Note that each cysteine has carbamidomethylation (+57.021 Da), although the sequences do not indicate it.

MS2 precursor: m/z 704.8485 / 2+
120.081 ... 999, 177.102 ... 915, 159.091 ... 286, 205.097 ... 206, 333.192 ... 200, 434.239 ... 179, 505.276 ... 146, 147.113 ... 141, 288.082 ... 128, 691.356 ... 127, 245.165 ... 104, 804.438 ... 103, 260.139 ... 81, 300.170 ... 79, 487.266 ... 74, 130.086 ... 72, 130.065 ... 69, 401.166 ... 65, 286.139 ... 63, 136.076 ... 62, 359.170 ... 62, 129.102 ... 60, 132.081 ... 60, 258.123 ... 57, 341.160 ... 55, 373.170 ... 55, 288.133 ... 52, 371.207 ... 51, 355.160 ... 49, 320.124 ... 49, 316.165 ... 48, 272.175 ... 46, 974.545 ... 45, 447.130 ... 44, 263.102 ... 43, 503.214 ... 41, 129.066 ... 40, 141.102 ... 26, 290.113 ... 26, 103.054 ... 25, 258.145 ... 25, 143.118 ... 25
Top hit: GFDDGIIWATWK
Confidence: 99%
Monoisotopic mass: 1407.6823 Da
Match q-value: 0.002
From protein: Fibrinogen gamma chain (Fgg, Q8VCM7)
Position in protein: 387-398
Organism: Mus musculus
Observed mass: 1407.682 Da
Peptide ends: one end was not made by the enzyme
Residues whose order the peaks leave open: G1-F2, G5-I6
Annotation:
ion	m/z
y1+	147.113
y2+	333.192
y3+	434.239
y4+	505.276
y5+	691.356
y6+	804.438
y8+	974.545
b2+	205.097
b3+	320.124
y1-H2O+	129.102
y1-NH3+	130.086
y2-NH3+	316.165
y4-H2O+	487.266
a2+	177.102
WA internal	258.123
TW-CO internal	260.139
FD internal	263.102
IW-CO internal	272.175
DGI internal	286.139
DDG internal	288.082
TW internal	288.133
IW internal	300.170
WAT-H2O internal	341.160
WAT internal	359.170
IWA internal	371.207
DDGI internal	401.166
imm. F	120.081
imm. W	159.091

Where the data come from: The sample was taken from Mus musculus. The sample: strain: CD1; material: plasma; extract: heparin-bound fraction; health: normal pancreas. Digestion: trypsin. Acquisition instrument: Q Exactive.